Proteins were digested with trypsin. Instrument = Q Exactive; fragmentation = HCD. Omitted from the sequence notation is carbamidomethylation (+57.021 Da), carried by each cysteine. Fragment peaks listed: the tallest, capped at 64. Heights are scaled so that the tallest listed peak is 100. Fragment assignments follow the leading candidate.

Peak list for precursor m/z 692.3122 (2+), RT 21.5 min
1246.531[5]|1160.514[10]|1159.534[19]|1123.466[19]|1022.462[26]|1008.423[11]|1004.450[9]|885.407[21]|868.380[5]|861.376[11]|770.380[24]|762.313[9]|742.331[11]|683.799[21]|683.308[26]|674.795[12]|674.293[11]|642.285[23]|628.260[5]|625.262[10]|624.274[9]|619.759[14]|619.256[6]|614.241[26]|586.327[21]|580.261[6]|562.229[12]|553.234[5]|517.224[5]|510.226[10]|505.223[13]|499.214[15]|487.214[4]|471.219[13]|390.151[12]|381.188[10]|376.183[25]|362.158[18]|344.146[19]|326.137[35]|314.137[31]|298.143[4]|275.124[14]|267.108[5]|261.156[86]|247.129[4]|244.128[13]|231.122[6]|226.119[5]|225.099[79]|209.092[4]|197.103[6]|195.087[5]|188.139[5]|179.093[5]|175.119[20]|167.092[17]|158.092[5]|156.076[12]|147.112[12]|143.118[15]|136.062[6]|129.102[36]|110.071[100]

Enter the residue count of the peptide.
It contains 11 residues.

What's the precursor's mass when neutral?
Neutral mass = 2 × (m/z − 1.00728) = 1382.610 Da.

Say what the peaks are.
147.112,y1
261.156,y2
376.183,y3
505.223,y4
642.285,y5
770.380,y6
885.407,y7
1022.462,y8
1159.534,y9
580.261,y9(2+)
1246.531,y10
225.099,b2
362.158,b3
499.214,b4
614.241,b5
742.331,b6
1008.423,b8
1123.466,b9
562.229,b9(2+)
619.256,b10(2+)
129.102,y1-H2O
244.128,y2-NH3
487.214,y4-H2O
624.274,y5-H2O
625.262,y5-NH3
868.380,y7-NH3
1004.450,y8-H2O
344.146,b3-H2O
861.376,b7-H2O
553.234,b9-H2O(2+)
197.103,a2
471.219,a4
683.308,parent-H2O(2+)
683.799,parent-NH3(2+)
247.129,int HH-CO
267.108,int HE
275.124,int HH
381.188,int HDK
390.151,int HHD
510.226,int DKHE
110.071,imm H

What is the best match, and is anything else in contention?
HSHHDKHEDNK - secure, 99%

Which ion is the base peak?
The signal at m/z 110.071 corresponds to imm H, namely the immonium ion of histidine.

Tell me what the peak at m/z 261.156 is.
m/z 261.156 = y2; the last 2 residues (NK), charge 1+.

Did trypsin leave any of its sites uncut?
The peptide has 1, after K6.